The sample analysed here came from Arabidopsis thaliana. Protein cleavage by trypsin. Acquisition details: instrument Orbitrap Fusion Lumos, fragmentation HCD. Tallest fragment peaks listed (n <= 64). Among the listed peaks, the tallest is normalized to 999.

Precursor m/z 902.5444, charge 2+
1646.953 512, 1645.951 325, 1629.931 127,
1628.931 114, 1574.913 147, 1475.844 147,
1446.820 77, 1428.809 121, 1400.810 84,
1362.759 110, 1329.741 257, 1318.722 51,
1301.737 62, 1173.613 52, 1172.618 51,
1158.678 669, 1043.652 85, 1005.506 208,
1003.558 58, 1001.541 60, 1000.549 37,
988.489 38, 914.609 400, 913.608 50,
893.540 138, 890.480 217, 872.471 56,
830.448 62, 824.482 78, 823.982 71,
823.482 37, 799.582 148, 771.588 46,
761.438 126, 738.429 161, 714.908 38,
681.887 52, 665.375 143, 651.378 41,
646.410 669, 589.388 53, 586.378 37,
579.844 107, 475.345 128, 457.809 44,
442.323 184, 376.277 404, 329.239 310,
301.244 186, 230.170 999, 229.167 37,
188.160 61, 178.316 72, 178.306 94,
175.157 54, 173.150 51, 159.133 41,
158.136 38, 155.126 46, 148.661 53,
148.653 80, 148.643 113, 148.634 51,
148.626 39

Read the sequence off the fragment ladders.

Precursor m/z 902.5444 at 2+ works out to 1803.074 Da neutral mass.

y ions, from the C-terminus, starting at water plus a proton (19.018):
y1 376.277: +357.259 = K(+229.16)
y2 475.345: +99.068 = V
y3 589.388: +114.043 = N
y4 646.410: +57.022 = G
y5 761.438: +115.028 = maybe D
y6 890.480: +129.042 = E
y7 1005.506: +115.026 = D
y8 1362.759: +357.253 = K(+229.16)
y9 1475.844: +113.085 = L/I
End of the y ladder to MH+: 328.24 = V with the terminal +229.16

For the b series, read from the N-terminus and start from a proton (1.007):
b1 329.239: +328.232 = V with the terminal +229.16
b2 442.323: +113.084 = L/I
b3 799.582: +357.259 = K(+229.16)
b4 914.609: +115.027 = D
b5 1043.652: +129.043 = E
b6 1158.678: +115.026 = maybe D
b8 1329.741: +171.063 = a mass that would fit G + N
b9 1428.809: +99.068 = V
Between the last b ion and the whole peptide (MH+ - H2O): 357.26 = K(+229.16)

Putting the steps together: (tmt)-VLK(tmt)DE[115.026 Da]GNVK(tmt). This is not a full sequence. Read L as L or I.

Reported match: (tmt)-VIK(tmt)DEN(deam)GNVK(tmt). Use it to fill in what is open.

Gap 115.026 -> N(deam) (115.027)
The whole peptide comes to 1803.071 Da, against 1803.074 measured.

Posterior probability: 0.99
Labelled peaks: 230.170 intact tag, 301.244 a1, 329.239 b1, 376.277 y1, 442.323 b2, 475.345 y2, 579.844 b6²⁺, 586.378 int(IK(tmt)D), 589.388 y3, 646.410 y4, 665.375 b8²⁺, 681.887 y8²⁺, 714.908 b9²⁺, 738.429 y9²⁺, 761.438 y5, 771.588 a3, 799.582 b3, 872.471 y6-H2O, 890.480 y6, 893.540 precursor-H2O²⁺, 914.609 b4, 988.489 y7-NH3, 1005.506 y7, 1043.652 b5, 1158.678 b6, 1329.741 b8, 1362.759 y8, 1400.810 a9, 1428.809 b9, 1475.844 y9